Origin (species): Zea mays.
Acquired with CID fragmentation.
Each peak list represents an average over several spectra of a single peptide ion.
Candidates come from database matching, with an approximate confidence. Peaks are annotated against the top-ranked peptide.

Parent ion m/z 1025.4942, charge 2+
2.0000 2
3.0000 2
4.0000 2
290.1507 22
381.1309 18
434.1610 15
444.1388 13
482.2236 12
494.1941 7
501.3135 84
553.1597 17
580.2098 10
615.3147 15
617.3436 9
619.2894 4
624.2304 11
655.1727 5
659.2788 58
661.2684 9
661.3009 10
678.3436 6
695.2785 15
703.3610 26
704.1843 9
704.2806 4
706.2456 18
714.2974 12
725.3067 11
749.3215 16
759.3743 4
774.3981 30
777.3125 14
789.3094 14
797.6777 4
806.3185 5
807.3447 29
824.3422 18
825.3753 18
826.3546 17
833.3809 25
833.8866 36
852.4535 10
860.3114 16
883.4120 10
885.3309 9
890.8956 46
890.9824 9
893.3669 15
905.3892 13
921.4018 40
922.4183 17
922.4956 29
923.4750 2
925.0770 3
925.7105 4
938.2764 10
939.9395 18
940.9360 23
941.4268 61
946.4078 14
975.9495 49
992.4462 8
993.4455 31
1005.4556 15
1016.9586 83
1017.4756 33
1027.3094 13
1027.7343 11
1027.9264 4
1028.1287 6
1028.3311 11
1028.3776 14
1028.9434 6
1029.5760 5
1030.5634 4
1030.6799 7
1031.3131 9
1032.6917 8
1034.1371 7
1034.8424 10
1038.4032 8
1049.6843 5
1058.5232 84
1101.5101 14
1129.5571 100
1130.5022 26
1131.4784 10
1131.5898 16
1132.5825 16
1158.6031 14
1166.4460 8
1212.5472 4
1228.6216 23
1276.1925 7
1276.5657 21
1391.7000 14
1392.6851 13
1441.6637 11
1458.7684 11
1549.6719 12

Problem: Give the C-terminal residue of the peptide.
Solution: The residue is arginine (R).

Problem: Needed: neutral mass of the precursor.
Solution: 2048.974 Da, calculated as (m/z − 1.00728) × 2.

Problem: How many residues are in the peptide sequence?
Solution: 19 amino acid residues.

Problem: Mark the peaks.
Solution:
482.22: b5-NH3
494.19: internal C(cam)YVA
501.31: y5
553.16: internal DNC(cam)Y
659.28: b6
703.36: y7
774.40: y8
833.38: y15²⁺
833.89: y15²⁺ isotope
890.90: y16²⁺
921.40: b8
922.42: b8 isotope
975.95: y18²⁺
992.45: b9
1016.96: precursor-NH3²⁺
1017.48: precursor-NH3²⁺ isotope
1058.52: y10
1129.56: y11
1228.62: y12
1276.57: b11
1391.70: y13
1392.69: y13 isotope
1549.67: b14

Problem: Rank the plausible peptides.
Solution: VAVDNC(cam)YVAHFASDGVAVR (99%)

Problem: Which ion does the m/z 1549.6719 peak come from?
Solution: That's b14 at m/z 1549.6719, in other words the first 14 residues (VAVDNCYVAHFASD), charge 1+.

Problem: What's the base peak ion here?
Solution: m/z 1129.5571 = y11; the last 11 residues (AHFASDGVAVR), charge 1+.

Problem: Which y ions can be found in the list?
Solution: y5, y7, y8, y10, y11, y12, y13, y15, y16 and y18.

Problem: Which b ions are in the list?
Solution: b6, b8, b9, b11 and b14.